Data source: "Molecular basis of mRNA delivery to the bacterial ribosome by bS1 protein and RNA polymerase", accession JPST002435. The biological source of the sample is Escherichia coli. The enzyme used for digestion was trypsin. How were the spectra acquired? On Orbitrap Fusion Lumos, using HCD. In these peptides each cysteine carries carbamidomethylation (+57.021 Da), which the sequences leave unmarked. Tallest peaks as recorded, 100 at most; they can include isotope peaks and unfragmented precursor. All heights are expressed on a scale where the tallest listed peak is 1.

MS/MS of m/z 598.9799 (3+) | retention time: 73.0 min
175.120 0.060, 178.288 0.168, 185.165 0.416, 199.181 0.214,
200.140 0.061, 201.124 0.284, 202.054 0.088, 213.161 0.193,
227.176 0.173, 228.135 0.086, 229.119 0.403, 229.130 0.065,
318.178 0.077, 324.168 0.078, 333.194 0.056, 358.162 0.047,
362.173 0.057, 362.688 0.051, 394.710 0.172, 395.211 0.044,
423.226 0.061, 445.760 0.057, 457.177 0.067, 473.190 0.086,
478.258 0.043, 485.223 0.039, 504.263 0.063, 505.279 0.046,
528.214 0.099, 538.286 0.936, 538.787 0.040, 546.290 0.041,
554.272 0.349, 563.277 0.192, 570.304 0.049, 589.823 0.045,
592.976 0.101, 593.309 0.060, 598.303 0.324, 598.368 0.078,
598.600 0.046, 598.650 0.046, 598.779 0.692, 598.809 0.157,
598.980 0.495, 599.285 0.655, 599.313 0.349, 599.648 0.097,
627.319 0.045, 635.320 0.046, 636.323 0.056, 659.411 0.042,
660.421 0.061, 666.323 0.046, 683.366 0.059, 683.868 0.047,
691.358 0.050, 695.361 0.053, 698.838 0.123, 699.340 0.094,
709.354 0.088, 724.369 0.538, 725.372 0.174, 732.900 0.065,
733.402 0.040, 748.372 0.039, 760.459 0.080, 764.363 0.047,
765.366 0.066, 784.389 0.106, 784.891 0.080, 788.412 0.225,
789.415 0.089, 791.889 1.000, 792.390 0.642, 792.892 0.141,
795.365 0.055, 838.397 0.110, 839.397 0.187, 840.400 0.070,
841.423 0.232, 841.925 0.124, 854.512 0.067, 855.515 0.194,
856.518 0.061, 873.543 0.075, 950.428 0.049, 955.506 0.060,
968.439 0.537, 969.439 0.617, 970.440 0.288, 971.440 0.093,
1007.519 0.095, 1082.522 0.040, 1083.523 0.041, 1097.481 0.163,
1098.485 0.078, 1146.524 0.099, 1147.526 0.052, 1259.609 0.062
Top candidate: LVSVHINDEPWTAWK
Match confidence: very high
PTMs: none
Chemical formula: C84H123N21O23
Precursor mass error: +4.3 ppm
Matched intensity: 34%
Backbone bonds with an ion: 10 of 14
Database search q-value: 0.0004
From protein: Aminopeptidase N (pepN, P04825)
Residues: 61-75
Labelled peaks:
- a2, 185.165
- b2, 213.161
- int(SVH), 324.168
- y2, 333.194
- y6++, 394.710
- y6++ 13C, 395.211
- b9++, 504.263
- y4, 505.279
- int(DEPW), 528.214
- prec-H2O+++, 592.976
- prec-H2O+++ 13C, 593.309
- prec+++, 598.980
- prec+++ 13C, 599.313
- prec+++ 13C2, 599.648
- y5, 691.358
- y11++, 698.838
- y11++ 13C, 699.340
- y12++, 748.372
- y6, 788.412
- y6 13C, 789.415
- y13++, 791.889
- y13++ 13C, 792.390
- y13++ 13C2, 792.892
- y14++, 841.423
- y14++ 13C, 841.925
- b9, 1007.519
- y9, 1146.524
- y9 13C, 1147.526
- y10, 1259.609